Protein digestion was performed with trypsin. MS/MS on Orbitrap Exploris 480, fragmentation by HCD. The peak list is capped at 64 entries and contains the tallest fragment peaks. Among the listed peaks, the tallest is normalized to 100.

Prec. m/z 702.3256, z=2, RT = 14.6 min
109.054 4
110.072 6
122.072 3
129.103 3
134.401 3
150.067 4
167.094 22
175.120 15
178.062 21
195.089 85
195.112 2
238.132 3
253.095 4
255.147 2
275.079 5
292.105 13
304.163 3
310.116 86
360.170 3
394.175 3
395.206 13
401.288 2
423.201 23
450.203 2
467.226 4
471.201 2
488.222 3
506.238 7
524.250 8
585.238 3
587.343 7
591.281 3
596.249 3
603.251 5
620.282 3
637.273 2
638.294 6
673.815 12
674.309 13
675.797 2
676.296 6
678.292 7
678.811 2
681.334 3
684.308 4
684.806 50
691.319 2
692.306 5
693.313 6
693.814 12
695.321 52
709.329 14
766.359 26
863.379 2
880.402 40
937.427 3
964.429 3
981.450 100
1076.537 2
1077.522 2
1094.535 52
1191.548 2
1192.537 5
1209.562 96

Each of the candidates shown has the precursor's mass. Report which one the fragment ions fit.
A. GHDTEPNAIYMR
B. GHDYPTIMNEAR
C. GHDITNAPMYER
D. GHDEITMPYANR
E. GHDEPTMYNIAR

Answer: C (GHDITNAPMYER).

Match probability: 0.99
Peak assignments: y1 175.120, y2 304.163, y3 467.226, y5 695.321, y6 766.359, y7 880.402, y8 981.450, y9 1094.535, y10 1209.562, y11^2 673.815, b2 195.089, b3 310.116, b4 423.201, b5 524.250, b6 638.294, b7 709.329, b9 937.427, y3-17 450.203, y5-17 678.292, y7-17 863.379, y8-17 964.429, y10-18 1191.548, y10-17 1192.537, b3-18 292.105, b5-18 506.238, b6-18 620.282, b7-18 691.319, b7-17 692.306, a2 167.094, a4 395.206, a7 681.334, precursor-17^2 693.814, internal HD 253.095, imm. H 110.072